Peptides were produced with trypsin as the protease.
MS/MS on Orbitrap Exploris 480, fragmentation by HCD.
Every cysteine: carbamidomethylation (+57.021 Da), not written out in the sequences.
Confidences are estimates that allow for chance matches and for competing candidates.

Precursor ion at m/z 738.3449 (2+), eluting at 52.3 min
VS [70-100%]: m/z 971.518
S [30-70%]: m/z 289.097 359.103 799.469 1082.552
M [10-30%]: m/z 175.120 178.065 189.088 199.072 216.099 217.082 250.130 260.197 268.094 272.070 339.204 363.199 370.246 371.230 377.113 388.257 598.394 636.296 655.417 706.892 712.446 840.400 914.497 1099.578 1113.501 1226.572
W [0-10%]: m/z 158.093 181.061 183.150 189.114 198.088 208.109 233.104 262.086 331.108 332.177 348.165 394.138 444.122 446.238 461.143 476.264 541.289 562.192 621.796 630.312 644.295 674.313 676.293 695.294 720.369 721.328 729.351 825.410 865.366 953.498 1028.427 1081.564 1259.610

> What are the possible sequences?
DTCQGDSGGPIQIK (0.99)

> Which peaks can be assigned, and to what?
[(189.088, "a2"), (199.072, "b2-H2O"), (217.082, "b2"), (260.197, "y2"), (262.086, "internal TC"), (289.097, "internal CQ"), (339.204, "internal PIQ"), (359.103, "b3-H2O"), (370.246, "y3-H2O"), (371.230, "y3-NH3"), (377.113, "b3"), (388.257, "y3"), (461.143, "internal CQGD"), (541.289, "y11-H2O++"), (562.192, "b5"), (598.394, "y5"), (621.796, "y12-NH3++"), (630.312, "y12++"), (655.417, "y6"), (799.469, "y8"), (914.497, "y9"), (971.518, "y10"), (1081.564, "y11-H2O"), (1082.552, "y11-NH3"), (1099.578, "y11"), (1259.610, "y12")]

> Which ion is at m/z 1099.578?
The ion y11 gives the peak at m/z 1099.578; it corresponds to the last 11 residues (QGDSGGPIQIK), charge 1+.

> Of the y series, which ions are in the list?
y2, y3, y5, y6, y8, y9, y10, y11 and y12.

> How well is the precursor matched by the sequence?
The deviation from the calculated m/z of 738.3434 is +2.1 ppm.

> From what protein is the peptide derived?
Serine protease HP21 (F5BZV1), residues 352 to 365.